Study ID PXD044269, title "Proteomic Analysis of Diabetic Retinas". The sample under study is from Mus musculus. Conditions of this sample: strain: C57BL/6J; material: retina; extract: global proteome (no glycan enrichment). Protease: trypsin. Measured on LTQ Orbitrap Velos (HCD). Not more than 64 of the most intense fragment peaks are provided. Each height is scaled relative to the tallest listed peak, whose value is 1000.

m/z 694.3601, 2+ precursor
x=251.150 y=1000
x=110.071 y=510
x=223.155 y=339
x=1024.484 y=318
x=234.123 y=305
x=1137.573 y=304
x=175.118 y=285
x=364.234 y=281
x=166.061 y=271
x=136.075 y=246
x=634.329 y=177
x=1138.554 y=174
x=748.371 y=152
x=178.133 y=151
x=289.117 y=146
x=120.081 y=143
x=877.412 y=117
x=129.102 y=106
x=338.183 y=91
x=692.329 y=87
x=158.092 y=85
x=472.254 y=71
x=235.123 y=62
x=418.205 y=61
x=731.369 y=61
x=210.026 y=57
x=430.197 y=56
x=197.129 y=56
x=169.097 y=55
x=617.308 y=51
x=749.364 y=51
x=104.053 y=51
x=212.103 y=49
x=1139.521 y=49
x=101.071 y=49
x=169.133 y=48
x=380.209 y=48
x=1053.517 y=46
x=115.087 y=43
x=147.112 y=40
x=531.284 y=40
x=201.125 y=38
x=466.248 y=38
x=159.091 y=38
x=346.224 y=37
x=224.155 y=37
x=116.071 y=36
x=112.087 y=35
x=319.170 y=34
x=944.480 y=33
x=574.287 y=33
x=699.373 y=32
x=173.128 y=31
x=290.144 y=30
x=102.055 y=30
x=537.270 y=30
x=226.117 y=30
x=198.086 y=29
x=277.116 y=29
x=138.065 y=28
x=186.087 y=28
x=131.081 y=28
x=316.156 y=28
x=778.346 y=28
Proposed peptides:
1. LHLFENPAFSGR (confident, 99%)
Calculated mass: 1386.7044 Da
Share of listed intensity explained: 60%
Bonds covered: 8 of 11
Protein: Beta-crystallin B3 (Crybb3, Q9JJU9)
Neutral mass: 1386.706 Da
Order taken from the database: L1-H2, A8-F9, S10-G11
Matched peaks: y1 = 175.118; y3 = 319.170; y5 = 537.270; y6 = 634.329; y7 = 748.371; y8 = 877.412; y9 = 1024.484; y10 = 1137.573; b2 = 251.150; b3 = 364.234; y1-NH3 = 158.092; y6-NH3 = 617.308; b3-H2O = 346.224; b10-H2O = 1138.554; a2 = 223.155; internal PA = 169.097; internal NP = 212.103; internal FE = 277.116; imm(E) = 102.055; imm(H) = 110.071; imm(R-NH3) = 112.087; imm(F) = 120.081